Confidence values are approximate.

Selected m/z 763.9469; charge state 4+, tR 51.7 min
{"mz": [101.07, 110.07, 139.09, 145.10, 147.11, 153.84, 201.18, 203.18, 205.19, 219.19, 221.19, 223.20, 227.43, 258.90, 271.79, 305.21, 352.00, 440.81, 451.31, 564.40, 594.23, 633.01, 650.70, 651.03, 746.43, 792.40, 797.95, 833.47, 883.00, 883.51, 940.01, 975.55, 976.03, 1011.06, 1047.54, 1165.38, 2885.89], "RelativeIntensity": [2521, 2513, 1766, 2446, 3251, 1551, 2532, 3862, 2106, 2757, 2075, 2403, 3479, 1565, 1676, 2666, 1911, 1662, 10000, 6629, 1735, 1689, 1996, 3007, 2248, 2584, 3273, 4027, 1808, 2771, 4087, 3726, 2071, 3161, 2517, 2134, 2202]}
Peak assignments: y1 = 451.31, y2 = 564.40, b5 = 746.43, b6 = 833.47, b8 = 1047.54, b10 2+ = 797.95, b12 2+ = 883.00, b13 2+ = 940.01, b14 2+ = 975.55, b15 2+ = 1011.06, imm(Q) = 101.07, whole tag = 305.21
Likeliest peptide: (+304.21)-GLGVDSVDK(+304.21)DAVNAAIQQVIK(+304.21) - 99%
Modified residues: an iTRAQ 8-plex tag on the N-terminus, an iTRAQ 8-plex tag on K9 and an iTRAQ 8-plex tag on K21 | Formula: C113[13C]21H230N35[15N]3O41 | Mass error: -3.6 ppm | Share of listed intensity explained: 45% | Bond coverage: 10 of 20 | Precursor neutral mass: 3051.758 Da

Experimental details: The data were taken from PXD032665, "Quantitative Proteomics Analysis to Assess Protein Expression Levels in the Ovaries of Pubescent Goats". The sample is from Capra hircus. Sample details: strain: Anhui white goat; material: ovary; itraq mix: prepubertal and pubertal ovaries. The protease used was trypsin. Source instrument: Q Exactive HF.